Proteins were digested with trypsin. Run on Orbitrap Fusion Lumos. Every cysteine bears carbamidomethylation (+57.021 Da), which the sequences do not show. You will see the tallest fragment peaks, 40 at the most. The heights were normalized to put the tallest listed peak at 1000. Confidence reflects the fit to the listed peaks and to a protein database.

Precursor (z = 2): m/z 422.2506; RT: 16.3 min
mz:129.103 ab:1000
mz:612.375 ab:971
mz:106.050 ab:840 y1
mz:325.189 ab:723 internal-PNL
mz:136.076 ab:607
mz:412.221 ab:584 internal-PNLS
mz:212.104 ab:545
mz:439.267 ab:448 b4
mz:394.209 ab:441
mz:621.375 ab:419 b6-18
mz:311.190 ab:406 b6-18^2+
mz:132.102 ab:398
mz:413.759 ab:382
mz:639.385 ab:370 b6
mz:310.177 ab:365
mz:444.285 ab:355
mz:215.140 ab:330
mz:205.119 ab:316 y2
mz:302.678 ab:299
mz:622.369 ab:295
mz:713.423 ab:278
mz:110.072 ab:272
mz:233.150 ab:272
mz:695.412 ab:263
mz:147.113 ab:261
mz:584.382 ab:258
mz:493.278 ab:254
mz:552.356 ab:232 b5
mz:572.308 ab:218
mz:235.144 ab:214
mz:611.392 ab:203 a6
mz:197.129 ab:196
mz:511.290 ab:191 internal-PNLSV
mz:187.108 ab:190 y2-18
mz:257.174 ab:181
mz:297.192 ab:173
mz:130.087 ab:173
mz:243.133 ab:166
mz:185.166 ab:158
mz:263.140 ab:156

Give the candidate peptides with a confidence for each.
KVPNLSVS
Certainty: 0.98
Close rivals: none in contention

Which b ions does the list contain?
b4, b5 and b6.

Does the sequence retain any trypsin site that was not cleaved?
n = 1; after K1.

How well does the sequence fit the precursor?
Against the calculated m/z of 422.2504, the error is +0.6 ppm.